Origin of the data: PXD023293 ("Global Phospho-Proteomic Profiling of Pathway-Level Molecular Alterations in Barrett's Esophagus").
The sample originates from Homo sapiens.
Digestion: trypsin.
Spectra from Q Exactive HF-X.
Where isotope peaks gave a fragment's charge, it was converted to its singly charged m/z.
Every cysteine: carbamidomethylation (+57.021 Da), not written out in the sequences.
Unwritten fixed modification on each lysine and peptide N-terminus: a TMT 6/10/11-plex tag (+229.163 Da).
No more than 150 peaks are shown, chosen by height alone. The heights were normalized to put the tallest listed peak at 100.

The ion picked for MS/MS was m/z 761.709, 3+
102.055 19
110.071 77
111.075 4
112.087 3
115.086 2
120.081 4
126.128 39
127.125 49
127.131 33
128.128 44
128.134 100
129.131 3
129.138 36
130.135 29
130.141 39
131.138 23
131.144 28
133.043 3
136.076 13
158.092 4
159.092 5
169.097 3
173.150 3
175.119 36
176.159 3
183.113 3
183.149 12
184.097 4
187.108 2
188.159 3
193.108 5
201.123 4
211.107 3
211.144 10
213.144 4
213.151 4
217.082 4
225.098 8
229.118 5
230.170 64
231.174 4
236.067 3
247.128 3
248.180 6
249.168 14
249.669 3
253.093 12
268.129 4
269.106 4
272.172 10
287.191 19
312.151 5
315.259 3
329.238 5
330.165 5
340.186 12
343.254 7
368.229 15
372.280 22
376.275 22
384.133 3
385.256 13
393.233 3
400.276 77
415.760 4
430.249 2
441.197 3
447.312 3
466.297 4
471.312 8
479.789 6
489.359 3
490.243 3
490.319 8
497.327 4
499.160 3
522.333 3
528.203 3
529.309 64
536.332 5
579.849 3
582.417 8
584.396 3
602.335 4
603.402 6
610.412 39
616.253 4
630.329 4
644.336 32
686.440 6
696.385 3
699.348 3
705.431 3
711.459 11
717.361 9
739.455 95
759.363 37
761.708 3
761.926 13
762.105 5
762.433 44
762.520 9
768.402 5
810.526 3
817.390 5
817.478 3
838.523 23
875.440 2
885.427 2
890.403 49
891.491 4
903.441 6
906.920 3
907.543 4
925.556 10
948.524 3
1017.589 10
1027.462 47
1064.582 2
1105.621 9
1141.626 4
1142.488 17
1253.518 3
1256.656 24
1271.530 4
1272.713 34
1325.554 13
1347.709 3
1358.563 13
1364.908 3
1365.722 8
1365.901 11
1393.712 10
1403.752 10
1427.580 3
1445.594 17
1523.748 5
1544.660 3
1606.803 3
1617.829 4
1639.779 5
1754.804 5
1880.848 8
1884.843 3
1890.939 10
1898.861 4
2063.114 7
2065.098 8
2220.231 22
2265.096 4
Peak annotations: 175.119: y1; 385.256: y3; 529.309: y5; 644.336: y6; 759.363: y7; 890.403: y8; 1027.462: y9; 1142.488: y10; 1271.530: y11; 1358.563: y12; 1445.594: y13; 1544.660: y14; 287.191: b1; 400.276: b2; 497.327: b3; 610.412: b4; 739.455: b5; 838.523: b6; 925.556: b7; 1141.626: b9; 1256.656: b10; 1393.712: b11; 1639.779: b13; 1754.804: b14; 1898.861: b16; 158.092: y1-NH3; 368.229: y3-NH3; 1253.518: y11-H2O; 1427.580: y13-H2O; 907.543: b7-H2O; 1880.848: b16-H2O; 372.280: a2; 582.417: a4; 711.459: a5; 810.526: a6; 1365.722: a11; 761.708: precursor(3+); 169.097: VS-H2O internal; 183.149: LP-CO internal; 187.108: VS internal; 201.123: EV-CO internal; 211.107: EV-H2O internal; 211.144: LP internal; 217.082: SE internal; 225.098: DH-CO internal; 229.118: EV internal; 253.093: DH internal; 269.106: HM internal; 340.186: PLE internal; 384.133: DHM internal; 499.160: DHMD internal; 102.055: imm. E; 110.071: imm. H; 112.087: imm. R-NH3; 230.170: tag ion; 126.128: tag reporter; 127.125: tag reporter; 127.131: tag reporter; 128.128: tag reporter; 128.134: tag reporter; 129.131: tag reporter; 129.138: tag reporter; 130.135: tag reporter; 130.141: tag reporter; 131.138: tag reporter; 131.144: tag reporter; 111.075: imm. H 13C; 231.174: tag ion 13C
Ranked matches:
* GLPLEVSSEDHMDDGSPIR [99%]
PTMs: only the fixed ones
Chemical formula: C93[13C]4H156N25[15N]O35S
Monoisotopic mass: 2282.1052 Da
Backbone bonds with an ion: 16 of 18
From protein: 5-oxoprolinase (OPLAH, O14841)